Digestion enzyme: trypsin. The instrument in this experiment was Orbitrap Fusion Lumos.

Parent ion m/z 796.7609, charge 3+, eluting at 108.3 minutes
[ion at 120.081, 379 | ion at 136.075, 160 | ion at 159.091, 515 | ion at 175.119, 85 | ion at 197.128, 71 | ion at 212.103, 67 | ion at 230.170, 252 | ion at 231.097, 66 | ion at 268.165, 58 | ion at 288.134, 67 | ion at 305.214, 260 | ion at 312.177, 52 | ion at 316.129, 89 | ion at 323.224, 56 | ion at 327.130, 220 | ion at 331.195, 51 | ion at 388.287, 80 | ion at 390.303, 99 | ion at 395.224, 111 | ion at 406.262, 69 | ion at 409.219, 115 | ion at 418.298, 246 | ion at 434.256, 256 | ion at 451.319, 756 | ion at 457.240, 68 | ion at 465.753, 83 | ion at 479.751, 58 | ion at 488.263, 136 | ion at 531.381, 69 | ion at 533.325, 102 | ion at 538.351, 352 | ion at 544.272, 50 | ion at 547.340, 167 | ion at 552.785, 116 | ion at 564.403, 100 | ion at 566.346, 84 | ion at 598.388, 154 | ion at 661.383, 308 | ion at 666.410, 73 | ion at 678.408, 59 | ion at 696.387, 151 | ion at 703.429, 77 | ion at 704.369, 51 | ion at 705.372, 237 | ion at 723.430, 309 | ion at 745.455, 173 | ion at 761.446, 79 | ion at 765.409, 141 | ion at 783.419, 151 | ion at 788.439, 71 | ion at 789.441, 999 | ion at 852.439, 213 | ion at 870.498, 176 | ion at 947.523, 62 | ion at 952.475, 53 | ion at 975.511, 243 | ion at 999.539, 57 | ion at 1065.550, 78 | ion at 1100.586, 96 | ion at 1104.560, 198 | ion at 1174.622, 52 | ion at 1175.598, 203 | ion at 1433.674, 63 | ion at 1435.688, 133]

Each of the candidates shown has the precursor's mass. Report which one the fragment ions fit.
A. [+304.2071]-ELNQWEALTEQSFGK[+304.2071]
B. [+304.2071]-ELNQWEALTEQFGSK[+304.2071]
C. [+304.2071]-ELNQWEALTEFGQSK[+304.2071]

[+304.2071]-ELNQWEALTEFGQSK[+304.2071], option C. The b and y ion matches total 11 for A, 12 for B and 14 for C.

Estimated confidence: 0.99
Annotation: y1 +K[+304.2071] at 451.32, y2 +S at 538.35, y3 +Q at 666.41, y4 +G at 723.43, y5 +F at 870.50, y6 +E at 999.54, y7 +T at 1100.59, b1 +[+304.2071]-E at 434.26, b2 +L at 547.34, b3 +N at 661.38, b4 +Q at 789.44, b5 +W at 975.51, b6 +E at 1104.56, b7 +A at 1175.60, a1 at 406.26, a4 at 761.45, a5 at 947.52, internal TE at 231.10, internal WE-28 at 288.13, internal WE at 316.13, imm F at 120.08, imm W at 159.09, cleaved tag at 305.21